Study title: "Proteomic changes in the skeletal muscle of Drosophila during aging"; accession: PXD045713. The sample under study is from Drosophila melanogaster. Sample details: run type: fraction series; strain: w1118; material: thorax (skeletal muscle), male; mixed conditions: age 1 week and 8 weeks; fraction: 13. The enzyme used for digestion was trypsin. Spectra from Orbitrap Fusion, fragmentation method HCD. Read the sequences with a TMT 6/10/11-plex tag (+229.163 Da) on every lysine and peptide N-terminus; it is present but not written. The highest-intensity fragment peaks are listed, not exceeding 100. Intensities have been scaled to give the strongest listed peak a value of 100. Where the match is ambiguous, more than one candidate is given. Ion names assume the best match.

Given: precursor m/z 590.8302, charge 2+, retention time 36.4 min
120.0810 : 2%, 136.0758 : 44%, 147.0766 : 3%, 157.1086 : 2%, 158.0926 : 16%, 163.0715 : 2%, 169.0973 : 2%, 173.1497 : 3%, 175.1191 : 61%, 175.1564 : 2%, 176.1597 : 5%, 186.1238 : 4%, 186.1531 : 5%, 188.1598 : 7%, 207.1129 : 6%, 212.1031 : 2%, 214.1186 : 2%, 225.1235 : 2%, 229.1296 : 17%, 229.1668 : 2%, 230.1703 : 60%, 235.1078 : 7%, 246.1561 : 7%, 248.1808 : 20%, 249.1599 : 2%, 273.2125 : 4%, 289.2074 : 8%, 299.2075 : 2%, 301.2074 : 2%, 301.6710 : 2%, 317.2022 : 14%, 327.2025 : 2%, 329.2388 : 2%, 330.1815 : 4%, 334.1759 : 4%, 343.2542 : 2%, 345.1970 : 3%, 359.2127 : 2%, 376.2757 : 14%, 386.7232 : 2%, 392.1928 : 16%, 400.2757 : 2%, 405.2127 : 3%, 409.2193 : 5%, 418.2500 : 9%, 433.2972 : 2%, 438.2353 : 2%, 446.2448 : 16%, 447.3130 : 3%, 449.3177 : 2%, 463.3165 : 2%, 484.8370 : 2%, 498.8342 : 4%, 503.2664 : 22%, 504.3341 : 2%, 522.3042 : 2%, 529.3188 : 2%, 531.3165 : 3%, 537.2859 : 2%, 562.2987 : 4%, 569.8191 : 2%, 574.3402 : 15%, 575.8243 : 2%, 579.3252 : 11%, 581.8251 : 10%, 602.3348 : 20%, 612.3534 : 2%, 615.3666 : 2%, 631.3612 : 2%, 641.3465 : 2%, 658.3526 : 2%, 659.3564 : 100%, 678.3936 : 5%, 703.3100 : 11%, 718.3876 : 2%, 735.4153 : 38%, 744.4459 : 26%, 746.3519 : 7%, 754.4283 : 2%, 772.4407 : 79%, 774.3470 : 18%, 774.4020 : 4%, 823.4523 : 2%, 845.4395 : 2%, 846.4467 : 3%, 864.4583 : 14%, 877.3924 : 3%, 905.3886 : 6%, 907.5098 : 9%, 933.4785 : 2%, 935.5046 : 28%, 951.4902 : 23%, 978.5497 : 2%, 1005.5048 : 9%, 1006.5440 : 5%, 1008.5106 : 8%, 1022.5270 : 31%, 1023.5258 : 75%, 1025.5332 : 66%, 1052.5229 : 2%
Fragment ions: 659.3564 [b5]; 772.4407 [b6]; 175.1191 [y1]; 230.1703 [whole tag]; 136.0758 [imm Y]; 735.4153 [y7]; 935.5046 [b7]; 744.4459 [a6]; 503.2664 [b3]; 602.3348 [b4]; 229.1296 [y2-17]; 446.2448 [b2]; 158.0926 [y1-17]; 392.1928 [y3-17]; 574.3402 [a4]; 864.4583 [y8]; 317.2022 [b1]; 579.3252 [y5]; 581.8251 [p-18^2]; 418.2500 [a2]; 907.5098 [a7]; 289.2074 [a1]; 246.1561 [y2]; 235.1078 [internal YA]; 207.1129 [internal YA-28]; 409.2193 [y3]; 1006.5440 [b8]; 678.3936 [y6]; 334.1759 [internal GLY]; 562.2987 [y5-17]; 405.2127 [internal GLYA]; 846.4467 [y8-18]; 522.3042 [y4]; 641.3465 [b5-18]; 718.3876 [y7-17]; 978.5497 [a8]; 631.3612 [a5]; 214.1186 [internal GVG]; 157.1086 [y1-18]; 754.4283 [b6-18]; 327.2025 [internal GVGL]
Putative peptide: SEGVGLYAR [high]
Mods: only the fixed ones
Monoisotopic mass: 1179.6451 Da
Precursor error: +0.7 ppm
Matched intensity: 63%
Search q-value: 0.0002
Source protein: NAD-dependent protein deacylase Sirt4 (Sirt4, Q8IRR5)
Location: 67-75
Taxon: Drosophila melanogaster